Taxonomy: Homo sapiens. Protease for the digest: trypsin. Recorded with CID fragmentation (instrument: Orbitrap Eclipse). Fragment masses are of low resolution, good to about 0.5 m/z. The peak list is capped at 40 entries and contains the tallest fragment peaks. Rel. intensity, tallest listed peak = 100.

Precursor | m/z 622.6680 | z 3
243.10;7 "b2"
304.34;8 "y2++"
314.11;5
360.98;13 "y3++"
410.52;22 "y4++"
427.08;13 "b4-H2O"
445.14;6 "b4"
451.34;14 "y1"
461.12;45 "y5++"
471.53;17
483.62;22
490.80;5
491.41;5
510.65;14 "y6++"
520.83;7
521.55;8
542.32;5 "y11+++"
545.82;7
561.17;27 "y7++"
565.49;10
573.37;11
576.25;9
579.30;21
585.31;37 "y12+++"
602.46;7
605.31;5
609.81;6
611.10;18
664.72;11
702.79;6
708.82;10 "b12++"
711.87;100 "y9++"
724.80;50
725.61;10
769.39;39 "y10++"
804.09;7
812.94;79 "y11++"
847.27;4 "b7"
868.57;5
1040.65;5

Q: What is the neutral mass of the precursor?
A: The calculation (m/z − 1.00728) × 3 returns 1864.982 Da.

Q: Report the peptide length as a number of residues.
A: Residue count: 13.

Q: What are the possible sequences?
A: (ac)-AESDWDTVTVLRK(tmtpro)
Confidence: almost certain, 99%
Other possibilities: none in contention

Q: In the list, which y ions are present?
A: y1, y2, y3, y4, y5, y6, y7, y9, y10, y11 and y12.

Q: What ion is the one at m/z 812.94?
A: m/z 812.94, ion y11++, the last 11 residues (SDWDTVTVLRK), charge 2+.

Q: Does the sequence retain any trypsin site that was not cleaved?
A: Missed cleavages: 1; C-terminal to R12.